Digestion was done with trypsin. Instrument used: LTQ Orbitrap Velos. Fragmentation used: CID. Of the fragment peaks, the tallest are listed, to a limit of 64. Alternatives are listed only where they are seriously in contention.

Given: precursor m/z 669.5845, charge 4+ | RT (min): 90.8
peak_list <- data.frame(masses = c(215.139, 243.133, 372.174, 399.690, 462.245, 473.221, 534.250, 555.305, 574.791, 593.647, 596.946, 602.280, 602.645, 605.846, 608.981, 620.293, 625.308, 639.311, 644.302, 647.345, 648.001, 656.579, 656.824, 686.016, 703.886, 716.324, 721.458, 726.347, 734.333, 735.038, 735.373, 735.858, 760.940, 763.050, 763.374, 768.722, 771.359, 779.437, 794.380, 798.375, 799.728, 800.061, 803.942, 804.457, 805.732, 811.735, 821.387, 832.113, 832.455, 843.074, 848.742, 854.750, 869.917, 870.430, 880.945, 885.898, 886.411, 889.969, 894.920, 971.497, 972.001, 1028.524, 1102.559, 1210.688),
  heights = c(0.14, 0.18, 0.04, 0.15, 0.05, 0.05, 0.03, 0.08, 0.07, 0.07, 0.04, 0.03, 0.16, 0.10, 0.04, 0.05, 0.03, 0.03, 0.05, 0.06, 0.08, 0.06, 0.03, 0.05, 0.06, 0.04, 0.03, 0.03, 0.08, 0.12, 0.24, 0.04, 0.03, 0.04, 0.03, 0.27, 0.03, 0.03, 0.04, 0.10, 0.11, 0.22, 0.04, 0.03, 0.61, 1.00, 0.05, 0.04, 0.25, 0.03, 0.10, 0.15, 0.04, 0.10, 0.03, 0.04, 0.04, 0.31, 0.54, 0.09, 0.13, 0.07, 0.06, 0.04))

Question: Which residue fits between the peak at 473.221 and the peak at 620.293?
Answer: The residue mass of phenylalanine (F) is 147.068, which matches the gap of 147.072.

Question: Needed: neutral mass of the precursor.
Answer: 2674.309 Da, which is the difference m/z − 1.00728 multiplied by 4.

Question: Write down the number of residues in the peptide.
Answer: Residues: 22.

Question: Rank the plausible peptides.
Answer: LEETFNYDGSLLHEIYFESLKK
Match probability: 99%

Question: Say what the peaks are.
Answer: a2+ 215.139, b2+ 243.133, b3+ 372.174, b4+ 473.221, y14+++ 555.305, y15+++ 593.647, b5-H2O+ 602.280, b5+ 620.293, y10++ 647.345, y16+++ 648.001, y17+++ 686.016, y11++ 703.886, b6-H2O+ 716.324, b6+ 734.333, y18+++ 735.038, y18+++ 13C 735.373, y19+++ 768.722, y13++ 803.942, y20+++ 811.735, y14++ 832.455, y21+++ 854.750, y15++ 889.969, y16++ 971.497, y16++ 13C 972.001, y17++ 1028.524

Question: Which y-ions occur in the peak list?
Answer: y10, y11, y13, y14, y15, y16, y17, y18, y19, y20 and y21.

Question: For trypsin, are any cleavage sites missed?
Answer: 1, after K21.

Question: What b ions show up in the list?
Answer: b2, b3, b4, b5 and b6.